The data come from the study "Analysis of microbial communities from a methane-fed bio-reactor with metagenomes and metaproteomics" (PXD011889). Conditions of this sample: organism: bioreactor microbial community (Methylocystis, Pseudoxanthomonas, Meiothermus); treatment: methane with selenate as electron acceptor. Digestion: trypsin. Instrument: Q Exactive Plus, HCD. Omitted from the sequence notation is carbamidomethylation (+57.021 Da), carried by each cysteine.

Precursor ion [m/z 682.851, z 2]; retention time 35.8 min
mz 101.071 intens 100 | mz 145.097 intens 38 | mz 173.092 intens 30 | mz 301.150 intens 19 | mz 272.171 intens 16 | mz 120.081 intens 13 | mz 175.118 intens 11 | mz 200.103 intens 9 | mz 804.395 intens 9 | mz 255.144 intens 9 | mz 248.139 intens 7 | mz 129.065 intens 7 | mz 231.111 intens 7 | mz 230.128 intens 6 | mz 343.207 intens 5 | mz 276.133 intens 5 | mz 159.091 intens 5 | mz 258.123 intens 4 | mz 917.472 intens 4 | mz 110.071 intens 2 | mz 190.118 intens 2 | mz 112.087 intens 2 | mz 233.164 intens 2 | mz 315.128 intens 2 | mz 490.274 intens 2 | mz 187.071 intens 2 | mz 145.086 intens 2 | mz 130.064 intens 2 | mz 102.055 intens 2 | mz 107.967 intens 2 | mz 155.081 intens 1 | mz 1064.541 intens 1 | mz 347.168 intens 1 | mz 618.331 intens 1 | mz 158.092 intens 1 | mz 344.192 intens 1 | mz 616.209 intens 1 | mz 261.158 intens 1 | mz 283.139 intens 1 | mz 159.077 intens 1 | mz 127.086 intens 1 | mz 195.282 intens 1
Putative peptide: TAQFIGEQFAPR - 0.99
Mods: none | Elemental formula: C62H93N17O18 | Calculated mass: 1363.6884 Da | Bonds covered: 9 of 11 | Neutral mass: 1363.687 Da
Explained peaks:
175.118 y1
272.171 y2
343.207 y3
490.274 y4
804.395 y7
917.472 y8
1064.541 y9
173.092 b2
301.150 b3
618.331 b6
158.092 y1-NH3
255.144 y2-NH3
155.081 b2-H2O
283.139 b3-H2O
145.097 a2
159.077 int. GE-CO
187.071 int. GE
200.103 int. AQ
233.164 int. FI-CO
248.139 int. QF-CO
261.158 int. FI
276.133 int. QF
315.128 int. GEQ
347.168 int. AQF
101.071 immonium Q
102.055 immonium E
112.087 immonium R-NH3
120.081 immonium F